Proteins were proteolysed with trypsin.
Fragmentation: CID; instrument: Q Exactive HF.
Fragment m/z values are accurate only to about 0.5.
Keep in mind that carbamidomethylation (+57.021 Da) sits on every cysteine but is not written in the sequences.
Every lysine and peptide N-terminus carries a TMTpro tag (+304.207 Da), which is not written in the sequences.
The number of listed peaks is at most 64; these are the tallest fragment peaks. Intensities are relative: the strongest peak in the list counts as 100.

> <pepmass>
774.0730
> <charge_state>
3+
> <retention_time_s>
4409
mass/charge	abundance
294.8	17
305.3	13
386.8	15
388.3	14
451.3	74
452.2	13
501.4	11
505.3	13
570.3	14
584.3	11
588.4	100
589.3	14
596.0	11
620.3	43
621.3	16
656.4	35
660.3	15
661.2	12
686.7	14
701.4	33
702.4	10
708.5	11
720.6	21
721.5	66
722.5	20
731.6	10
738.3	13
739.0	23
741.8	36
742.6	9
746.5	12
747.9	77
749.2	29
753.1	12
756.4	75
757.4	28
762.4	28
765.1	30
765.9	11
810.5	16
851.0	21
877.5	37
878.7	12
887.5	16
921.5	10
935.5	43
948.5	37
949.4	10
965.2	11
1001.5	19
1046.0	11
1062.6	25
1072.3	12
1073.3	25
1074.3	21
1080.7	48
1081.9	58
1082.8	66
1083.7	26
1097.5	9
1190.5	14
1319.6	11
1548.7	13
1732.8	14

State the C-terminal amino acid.
K, lysine.

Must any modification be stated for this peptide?
None.

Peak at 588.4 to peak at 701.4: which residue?
Gap of 113.0 observed, consistent with residue mass 113.1 for leucine or isoleucine (L/I).

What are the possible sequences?
SLDEQANQENDALHK
Est. probability: 99%

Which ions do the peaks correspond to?
  294.8 y_2++
  386.8 y_4++
  451.3 y_1
  452.2 y_1 iso1
  501.4 y_6++
  505.3 b_2
  570.3 y_2-H2O
  588.4 y_2
  589.3 y_2 iso1
  596.0 b_8++
  620.3 b_3
  621.3 b_3 iso1
  660.3 b_9++
  686.7 y_9++
  701.4 y_3
  702.4 y_3 iso1
  708.5 b_10-H2O++
  810.5 b_12++
  851.0 y_12++
  877.5 b_5
  878.7 b_5 iso1
  887.5 y_5
  935.5 b_14++
  948.5 b_6
  949.4 b_6 iso1
  965.2 y_14++
  1001.5 y_6
  1062.6 b_7
  1190.5 b_8
  1319.6 b_9
  1548.7 b_11
  1732.8 b_13

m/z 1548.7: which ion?
For m/z 1548.7, the assignment is b_11: the first 11 residues (SLDEQANQEND), charge 1+.

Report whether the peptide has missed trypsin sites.
Missed sites: 0.

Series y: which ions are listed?
y1, y2, y3, y4, y5, y6, y9, y12 and y14.